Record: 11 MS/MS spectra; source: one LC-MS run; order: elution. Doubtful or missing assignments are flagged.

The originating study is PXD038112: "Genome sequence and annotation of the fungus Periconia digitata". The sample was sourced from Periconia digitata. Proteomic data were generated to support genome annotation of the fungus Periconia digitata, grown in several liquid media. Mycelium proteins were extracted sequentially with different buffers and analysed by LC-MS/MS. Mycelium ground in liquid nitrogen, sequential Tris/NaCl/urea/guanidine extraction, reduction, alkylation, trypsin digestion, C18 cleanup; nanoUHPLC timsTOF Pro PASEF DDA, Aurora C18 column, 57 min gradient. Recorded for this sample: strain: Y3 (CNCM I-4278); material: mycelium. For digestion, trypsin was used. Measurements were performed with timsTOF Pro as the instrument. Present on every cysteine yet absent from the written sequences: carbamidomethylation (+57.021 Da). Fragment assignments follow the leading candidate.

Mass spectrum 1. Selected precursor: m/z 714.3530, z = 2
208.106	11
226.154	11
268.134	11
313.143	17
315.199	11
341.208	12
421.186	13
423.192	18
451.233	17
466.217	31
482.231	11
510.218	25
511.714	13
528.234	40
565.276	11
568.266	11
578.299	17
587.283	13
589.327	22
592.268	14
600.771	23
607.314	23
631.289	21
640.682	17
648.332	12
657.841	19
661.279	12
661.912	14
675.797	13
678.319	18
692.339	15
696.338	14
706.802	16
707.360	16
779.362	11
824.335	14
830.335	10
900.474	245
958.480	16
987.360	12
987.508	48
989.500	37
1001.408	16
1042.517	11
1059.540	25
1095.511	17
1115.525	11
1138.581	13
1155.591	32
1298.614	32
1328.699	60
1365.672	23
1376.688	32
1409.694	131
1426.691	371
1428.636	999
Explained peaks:
  315.199 y3 +PAK
  900.474 y9
  987.508 y10 +S
  1155.591 y12 +PA
  578.299 y12^2+
  528.234 b7
  696.338 b9 +PA
  1138.581 y12-NH3
  648.332 y14-H2O^2+
  423.192 b6-H2O
  510.218 b7-H2O
  678.319 b9-H2O
  779.362 b10-H2O
  1095.511 b13-H2O
Proposed peptide: GGTGPASPATSQTPAK
Posterior probability: 90%
Modifications: none
Matched intensity: 19%
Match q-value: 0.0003
Protein: Ubiquitin carboxyl-terminal hydrolase (PDIGIT_LOCUS4622, A0A9W4XH89)
Order not shown by the fragments: G1-G4, P5-A6, P8-A9, T10-T13, P14-K16

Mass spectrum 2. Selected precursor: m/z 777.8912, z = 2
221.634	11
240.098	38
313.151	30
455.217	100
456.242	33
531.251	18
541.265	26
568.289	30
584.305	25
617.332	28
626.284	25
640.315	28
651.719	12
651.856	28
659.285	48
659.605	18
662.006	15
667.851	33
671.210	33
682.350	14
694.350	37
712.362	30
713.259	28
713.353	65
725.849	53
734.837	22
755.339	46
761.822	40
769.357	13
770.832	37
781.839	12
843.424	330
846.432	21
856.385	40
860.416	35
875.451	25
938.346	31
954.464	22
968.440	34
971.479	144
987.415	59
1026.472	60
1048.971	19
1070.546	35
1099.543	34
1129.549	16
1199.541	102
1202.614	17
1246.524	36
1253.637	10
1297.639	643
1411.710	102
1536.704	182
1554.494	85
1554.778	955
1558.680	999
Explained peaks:
  617.332 y5
  843.424 y7 +PE
  971.479 y8 +Q
  1099.543 y9 +Q
  1297.639 y11 +PT
  456.242 b5
  584.305 b6 +Q
  712.362 b7 +Q
  954.464 y8-NH3
  541.265 y9-H2O^2+
  640.315 y11-H2O^2+
  694.350 b7-H2O
  1554.778 precursor
Proposed peptide: GSLPTQQPESNLQR
Posterior probability: 90%
Modifications: none
Matched intensity: 47%
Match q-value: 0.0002
Protein: Amino acid permease 2 (PDIGIT_LOCUS8377, A0A9W4UIG5)
Order not shown by the fragments: G1-L3, P4-T5, P8-E9, S10-R14

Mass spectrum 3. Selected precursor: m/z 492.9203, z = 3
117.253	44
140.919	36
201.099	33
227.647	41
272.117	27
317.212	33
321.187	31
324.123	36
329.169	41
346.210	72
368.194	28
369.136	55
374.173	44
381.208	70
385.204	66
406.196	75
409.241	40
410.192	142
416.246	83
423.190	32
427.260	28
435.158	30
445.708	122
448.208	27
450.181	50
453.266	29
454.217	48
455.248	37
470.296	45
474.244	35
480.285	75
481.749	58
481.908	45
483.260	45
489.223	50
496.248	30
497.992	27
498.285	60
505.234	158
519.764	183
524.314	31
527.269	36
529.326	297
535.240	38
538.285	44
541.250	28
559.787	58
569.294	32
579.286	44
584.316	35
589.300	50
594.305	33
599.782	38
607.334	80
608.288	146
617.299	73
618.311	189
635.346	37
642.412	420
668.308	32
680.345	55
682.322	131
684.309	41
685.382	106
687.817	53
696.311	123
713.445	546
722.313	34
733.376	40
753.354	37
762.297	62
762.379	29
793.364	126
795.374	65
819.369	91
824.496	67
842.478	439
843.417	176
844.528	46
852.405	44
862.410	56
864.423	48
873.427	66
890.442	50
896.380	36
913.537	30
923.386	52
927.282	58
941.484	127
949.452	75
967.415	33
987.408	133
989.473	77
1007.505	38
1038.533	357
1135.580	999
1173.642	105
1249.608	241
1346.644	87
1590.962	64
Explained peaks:
  317.212 y3 +AVK
  569.294 y5 +DH
  941.484 y8 +VCI
  1038.533 y9 +P
  519.764 y9^2+
  1135.580 y10 +P
  1249.608 y11 +N
  635.346 b6
  795.374 b7 +C
  559.787 y10-NH3^2+
  1346.644 y12-NH3
  618.311 b6-NH3
  890.442 b8-H2O
Proposed peptide: LNNPPVCIDHAVK
Posterior probability: 90%
Modifications: only the fixed ones
Matched intensity: 27%
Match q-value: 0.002
Protein: Uncharacterized protein (PDIGIT_LOCUS4897, A0A9W4XH93)
Order not shown by the fragments: L1-N2, D9-H10, A11-K13

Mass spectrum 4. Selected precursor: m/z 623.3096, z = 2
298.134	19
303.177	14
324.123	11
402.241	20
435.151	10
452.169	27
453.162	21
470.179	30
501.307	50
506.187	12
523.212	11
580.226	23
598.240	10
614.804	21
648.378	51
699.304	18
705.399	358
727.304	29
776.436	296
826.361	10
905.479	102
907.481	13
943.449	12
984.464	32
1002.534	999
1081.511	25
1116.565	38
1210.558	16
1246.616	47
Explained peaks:
  303.177 y3 +GAR
  402.241 y4 +V
  501.307 y5 +V
  648.378 y6 +F
  705.399 y7 +G
  776.436 y8 +A
  905.479 y9 +E
  1002.534 y10 +P
  1116.565 y11 +N
  470.179 b4
  598.240 b6 +AG
  943.449 b9 +FVV
  324.123 b3-NH3
  452.169 b4-H2O
  453.162 b4-NH3
  523.212 b5-H2O
  580.226 b6-H2O
  727.304 b7-H2O
  826.361 b8-H2O
  614.804 precursor-NH3^2+
Proposed peptide: ENPEAGFVVGAR
Posterior probability: 99%
Modifications: none
Matched intensity: 92%
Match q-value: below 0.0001
Protein: Uncharacterized protein (PDIGIT_LOCUS2500, A0A9W4XF69)
Order not shown by the fragments: G10-R12

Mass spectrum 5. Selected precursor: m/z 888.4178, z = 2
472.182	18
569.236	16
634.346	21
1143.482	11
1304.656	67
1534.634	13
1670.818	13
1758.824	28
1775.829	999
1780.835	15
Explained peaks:
  634.346 y5
  1304.656 y12
  472.182 b4
  569.236 b5 +P
Proposed peptide: PQDMPPQGGYAPVQYK
Posterior probability: 60%

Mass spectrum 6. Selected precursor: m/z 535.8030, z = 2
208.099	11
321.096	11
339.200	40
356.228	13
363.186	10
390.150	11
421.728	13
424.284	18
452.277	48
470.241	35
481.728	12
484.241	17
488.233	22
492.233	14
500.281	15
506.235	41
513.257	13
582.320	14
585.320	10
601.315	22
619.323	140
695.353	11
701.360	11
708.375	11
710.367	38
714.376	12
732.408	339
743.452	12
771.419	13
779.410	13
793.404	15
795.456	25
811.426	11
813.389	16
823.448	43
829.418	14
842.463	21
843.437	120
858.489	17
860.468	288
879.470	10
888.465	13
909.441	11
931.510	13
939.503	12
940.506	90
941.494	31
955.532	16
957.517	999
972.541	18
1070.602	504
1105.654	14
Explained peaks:
  619.323 y5
  732.408 y6 +I
  860.468 y7 +Q
  957.517 y8 +P
  339.200 b3 +LPQ
  823.448 b7
  488.233 y4-H2O
  601.315 y5-H2O
  842.463 y7-H2O
  843.437 y7-NH3
  421.728 y7-H2O^2+
  939.503 y8-H2O
  795.456 a7
  1070.602 precursor
  710.367 internal PQIIEE
Proposed peptide: LPQIIEETK
Posterior probability: 99%
Modifications: none
Matched intensity: 80%
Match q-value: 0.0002
Protein: D-lactate dehydrogenase (cytochrome) (PDIGIT_LOCUS12922, A0A9W4UQ13)
Order not shown by the fragments: I5-E7, T8-K9

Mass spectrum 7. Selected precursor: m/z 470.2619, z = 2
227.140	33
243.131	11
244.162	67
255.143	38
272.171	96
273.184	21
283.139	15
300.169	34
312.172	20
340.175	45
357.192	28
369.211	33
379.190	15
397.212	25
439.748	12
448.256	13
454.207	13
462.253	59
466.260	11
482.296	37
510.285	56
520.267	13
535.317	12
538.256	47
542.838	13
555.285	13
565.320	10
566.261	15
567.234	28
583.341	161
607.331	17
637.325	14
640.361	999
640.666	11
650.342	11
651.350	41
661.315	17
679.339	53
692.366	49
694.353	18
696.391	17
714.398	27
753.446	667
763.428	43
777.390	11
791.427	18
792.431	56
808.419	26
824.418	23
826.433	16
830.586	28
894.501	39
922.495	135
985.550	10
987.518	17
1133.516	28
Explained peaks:
  244.162 y2 +PK
  583.341 y5 +PEI
  640.361 y6 +G
  753.446 y7 +L
  300.169 b2 +WL
  357.192 b3 +G
  227.140 y2-NH3
  312.172 y6-NH3^2+
  272.171 a2
  243.131 internal EI
Proposed peptide: WLGPEIPK
Posterior probability: 95%
Modifications: none
Matched intensity: 63%
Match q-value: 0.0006
Protein: Catalase-peroxidase (katG, A0A9W4U6S2)
Order not shown by the fragments: P4-I6, P7-K8

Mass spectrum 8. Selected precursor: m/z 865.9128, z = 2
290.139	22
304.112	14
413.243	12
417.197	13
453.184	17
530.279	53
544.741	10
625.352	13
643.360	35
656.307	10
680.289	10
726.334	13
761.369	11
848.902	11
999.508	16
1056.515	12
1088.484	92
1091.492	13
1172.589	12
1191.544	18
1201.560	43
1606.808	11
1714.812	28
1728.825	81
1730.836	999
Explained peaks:
  290.139 y2 +DR
  761.369 y6
  1088.484 y9 +PDD
  544.741 y9^2+
  1201.560 y10 +L
  304.112 b3 +SSE
  417.197 b4 +L
  530.279 b5 +L
  643.360 b6 +L
  625.352 b6-H2O
  1730.836 precursor
Proposed peptide: SSELLLPDDDKLDDR
Posterior probability: 90%
Modifications: none
Matched intensity: 83%
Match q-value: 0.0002
Protein: Vacuolar protein sorting/targeting protein 10 (PDIGIT_LOCUS1963, A0A9W4U694)
Order not shown by the fragments: S1-E3, P7-D9, D10-D13, D14-R15

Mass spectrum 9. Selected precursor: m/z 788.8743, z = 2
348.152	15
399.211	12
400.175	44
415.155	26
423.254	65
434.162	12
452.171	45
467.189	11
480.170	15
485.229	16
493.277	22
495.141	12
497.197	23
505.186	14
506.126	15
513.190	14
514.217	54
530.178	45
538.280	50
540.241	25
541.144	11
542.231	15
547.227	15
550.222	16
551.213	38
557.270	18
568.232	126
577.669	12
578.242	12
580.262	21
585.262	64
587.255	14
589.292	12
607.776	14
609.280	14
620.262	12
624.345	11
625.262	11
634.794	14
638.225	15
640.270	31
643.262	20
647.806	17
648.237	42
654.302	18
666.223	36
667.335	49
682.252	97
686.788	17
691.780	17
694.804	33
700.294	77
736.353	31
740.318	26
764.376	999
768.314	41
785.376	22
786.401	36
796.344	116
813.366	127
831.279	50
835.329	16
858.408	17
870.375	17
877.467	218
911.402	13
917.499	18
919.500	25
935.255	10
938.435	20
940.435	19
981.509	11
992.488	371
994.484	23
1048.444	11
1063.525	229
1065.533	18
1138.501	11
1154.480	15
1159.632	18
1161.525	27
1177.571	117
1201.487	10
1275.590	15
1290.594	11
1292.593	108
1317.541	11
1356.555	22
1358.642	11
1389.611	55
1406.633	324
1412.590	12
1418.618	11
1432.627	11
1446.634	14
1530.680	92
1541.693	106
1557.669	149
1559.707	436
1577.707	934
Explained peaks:
  423.254 y3 +YLK
  538.280 y4 +D
  667.335 y5 +E
  764.376 y6 +P
  877.467 y7 +L
  992.488 y8 +D
  1063.525 y9 +A
  1177.571 y10 +N
  589.292 y10^2+
  1292.593 y11 +D
  1406.633 y12 +N
  400.175 b4
  514.217 b5 +N
  585.262 b6 +A
  700.294 b7 +D
  813.366 b8 +L
  1154.480 b11 +PED
  1317.541 b12 +Y
  1275.590 y11-NH3
  1389.611 y12-NH3
  694.804 y12-H2O^2+
  497.197 b5-NH3
  568.232 b6-NH3
  796.344 b8-NH3
  785.376 a8
  415.155 internal NDNA
  505.186 internal PEDY
Proposed peptide: GINDNADLPEDYLK
Posterior probability: 99%
Modifications: none
Matched intensity: 52%
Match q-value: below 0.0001
Protein: SEC7 domain-containing protein (PDIGIT_LOCUS282, A0A9W4U0N3)
Order not shown by the fragments: G1-I2, L13-K14

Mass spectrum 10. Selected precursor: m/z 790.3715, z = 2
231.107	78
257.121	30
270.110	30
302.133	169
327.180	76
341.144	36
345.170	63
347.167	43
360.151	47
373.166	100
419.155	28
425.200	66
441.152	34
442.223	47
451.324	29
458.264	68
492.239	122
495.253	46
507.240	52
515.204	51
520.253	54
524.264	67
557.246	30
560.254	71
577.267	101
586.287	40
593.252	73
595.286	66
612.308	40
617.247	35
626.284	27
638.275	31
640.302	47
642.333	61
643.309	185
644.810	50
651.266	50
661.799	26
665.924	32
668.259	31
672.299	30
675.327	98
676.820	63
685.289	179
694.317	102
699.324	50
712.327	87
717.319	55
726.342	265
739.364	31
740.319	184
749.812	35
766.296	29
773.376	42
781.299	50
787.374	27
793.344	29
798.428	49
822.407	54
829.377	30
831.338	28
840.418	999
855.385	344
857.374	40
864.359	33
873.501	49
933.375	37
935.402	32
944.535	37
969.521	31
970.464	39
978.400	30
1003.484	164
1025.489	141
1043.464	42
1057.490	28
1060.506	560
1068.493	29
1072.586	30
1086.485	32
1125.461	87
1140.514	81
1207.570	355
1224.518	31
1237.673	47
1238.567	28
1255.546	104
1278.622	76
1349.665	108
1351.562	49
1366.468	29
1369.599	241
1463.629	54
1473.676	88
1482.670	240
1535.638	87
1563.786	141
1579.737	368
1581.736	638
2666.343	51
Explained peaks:
  495.253 y4
  642.333 y5 +F
  840.418 y7 +PT
  1003.484 y8 +Y
  1060.506 y9 +G
  1207.570 y10 +F
  1278.622 y11 +A
  1349.665 y12 +A
  675.327 y12^2+
  302.133 b3 +TEA
  373.166 b4 +A
  577.267 b6 +FG
  740.319 b7 +Y
  726.342 y6-NH3
  822.407 y7-H2O
  1043.464 y9-NH3
  595.286 y10-H2O^2+
  712.327 a7
  1579.737 precursor
  347.167 internal AAFG
  694.317 internal PTFGYQ
Proposed peptide: TEAAFGYPTFGYQK
Posterior probability: 99%
Modifications: none
Matched intensity: 43%
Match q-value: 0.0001
Protein: Uncharacterized protein (PDIGIT_LOCUS15747, A0A9W4UY24)
Order not shown by the fragments: T1-E2, P8-T9, G11-K14

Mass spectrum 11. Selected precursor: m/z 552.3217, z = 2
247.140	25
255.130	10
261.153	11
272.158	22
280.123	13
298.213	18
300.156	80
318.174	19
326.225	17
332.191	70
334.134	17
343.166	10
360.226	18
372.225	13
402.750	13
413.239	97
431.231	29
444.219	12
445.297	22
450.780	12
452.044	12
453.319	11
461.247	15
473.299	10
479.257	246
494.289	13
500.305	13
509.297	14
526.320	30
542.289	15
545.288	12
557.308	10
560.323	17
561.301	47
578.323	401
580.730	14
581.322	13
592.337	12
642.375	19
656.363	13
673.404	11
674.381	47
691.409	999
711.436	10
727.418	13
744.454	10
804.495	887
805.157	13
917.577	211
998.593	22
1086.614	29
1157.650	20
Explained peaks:
  261.153 y2 +NK
  332.191 y3 +A
  479.257 y4 +F
  578.323 y5 +V
  691.409 y6 +L
  804.495 y7 +L
  402.750 y7^2+
  917.577 y8 +L
  300.156 b3 +DAL
  413.239 b4 +L
  526.320 b5 +L
  461.247 y4-H2O
  561.301 y5-NH3
  674.381 y6-NH3
  450.780 y8-NH3^2+
  272.158 a3
  298.213 internal ALL
  360.226 internal LVF
Proposed peptide: DALLLVFANK
Posterior probability: 99%
Modifications: none
Matched intensity: 86%
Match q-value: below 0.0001
Protein: ADP-ribosylation factor 6 (PDIGIT_LOCUS5717, A0A9W4UDE7)
Order not shown by the fragments: D1-A2, N9-K10